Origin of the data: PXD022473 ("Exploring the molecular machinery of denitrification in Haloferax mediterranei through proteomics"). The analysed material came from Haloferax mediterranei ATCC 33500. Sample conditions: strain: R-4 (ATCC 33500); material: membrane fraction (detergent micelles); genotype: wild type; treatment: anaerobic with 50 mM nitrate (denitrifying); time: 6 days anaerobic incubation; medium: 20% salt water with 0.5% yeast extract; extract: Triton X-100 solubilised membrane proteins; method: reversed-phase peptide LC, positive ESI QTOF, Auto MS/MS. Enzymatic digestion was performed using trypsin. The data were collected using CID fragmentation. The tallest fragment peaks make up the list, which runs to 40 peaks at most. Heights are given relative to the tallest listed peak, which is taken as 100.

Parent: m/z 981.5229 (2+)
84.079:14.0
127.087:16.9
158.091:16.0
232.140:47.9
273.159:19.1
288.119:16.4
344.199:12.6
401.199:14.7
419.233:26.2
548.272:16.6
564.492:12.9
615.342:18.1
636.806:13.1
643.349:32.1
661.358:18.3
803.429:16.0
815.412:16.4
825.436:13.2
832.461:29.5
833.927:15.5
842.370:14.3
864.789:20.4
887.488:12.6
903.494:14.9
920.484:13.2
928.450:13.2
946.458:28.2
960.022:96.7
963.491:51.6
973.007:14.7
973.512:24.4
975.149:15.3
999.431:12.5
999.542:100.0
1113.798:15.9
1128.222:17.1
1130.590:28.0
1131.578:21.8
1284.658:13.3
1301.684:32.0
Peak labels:
y1-NH3+	158.091
y2+	232.140
int. GET	288.119
b5+	548.272
b6-H2O+	643.349
b6+	661.358
y7+	803.429
b7+	832.461
b8-NH3+	946.458
b8+	963.491
precursor-NH3++	973.007
precursor-NH3++ isotope	973.512
y9+	999.542
y10+	1130.590
y11-NH3+	1284.658
y11+	1301.684
Assignment: FLGETLK[Carbamyl]MPVTEDLLGR
P(correct): 40%
Precursor neutral mass: 1961.031 Da